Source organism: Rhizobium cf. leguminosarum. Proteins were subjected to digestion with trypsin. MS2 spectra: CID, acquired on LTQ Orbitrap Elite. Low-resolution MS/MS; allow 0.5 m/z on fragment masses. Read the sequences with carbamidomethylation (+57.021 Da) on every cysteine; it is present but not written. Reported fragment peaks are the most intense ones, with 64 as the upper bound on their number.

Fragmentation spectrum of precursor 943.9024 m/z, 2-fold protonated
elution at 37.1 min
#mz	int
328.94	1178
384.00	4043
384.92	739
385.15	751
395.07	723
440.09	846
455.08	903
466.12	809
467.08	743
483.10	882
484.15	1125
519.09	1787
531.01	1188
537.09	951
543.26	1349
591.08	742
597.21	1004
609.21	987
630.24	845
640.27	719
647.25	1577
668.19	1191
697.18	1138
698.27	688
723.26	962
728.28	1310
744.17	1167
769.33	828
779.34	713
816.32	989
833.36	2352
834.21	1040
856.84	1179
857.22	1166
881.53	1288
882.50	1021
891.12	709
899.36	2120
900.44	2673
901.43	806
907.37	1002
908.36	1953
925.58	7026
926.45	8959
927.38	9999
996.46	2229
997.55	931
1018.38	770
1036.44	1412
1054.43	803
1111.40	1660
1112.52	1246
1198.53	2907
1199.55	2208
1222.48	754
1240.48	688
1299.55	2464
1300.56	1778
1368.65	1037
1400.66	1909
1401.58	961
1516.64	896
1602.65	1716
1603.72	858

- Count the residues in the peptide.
  Number of residues: 17.

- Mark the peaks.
  519.09 = y5 | 647.25 = y6 +Q | 833.36 = y7 +W | 996.46 = y8 +Y | 1111.40 = y9 +D | 1198.53 = y10 +S | 1299.55 = y11 +T | 1400.66 = y12 +T | 1602.65 = y14 +SD | 1054.43 = b10 | 1240.48 = b11 +W | 1368.65 = b12 +Q | 630.24 = y6-NH3 | 816.32 = y7-NH3 | 1036.44 = b10-H2O | 1222.48 = b11-H2O | 834.21 = y7 M+1 | 997.55 = y8 M+1 | 1112.52 = y9 M+1 | 1199.55 = y10 M+1 | 1300.56 = y11 M+1 | 1401.58 = y12 M+1 | 1603.72 = y14 M+1

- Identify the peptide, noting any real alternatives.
  VGQSDTTSDYWQGDEAK
Estimated confidence: 99%
Could also be: none

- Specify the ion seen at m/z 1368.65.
  m/z 1368.65, ion b12, the first 12 residues (VGQSDTTSDYWQ), charge 1+.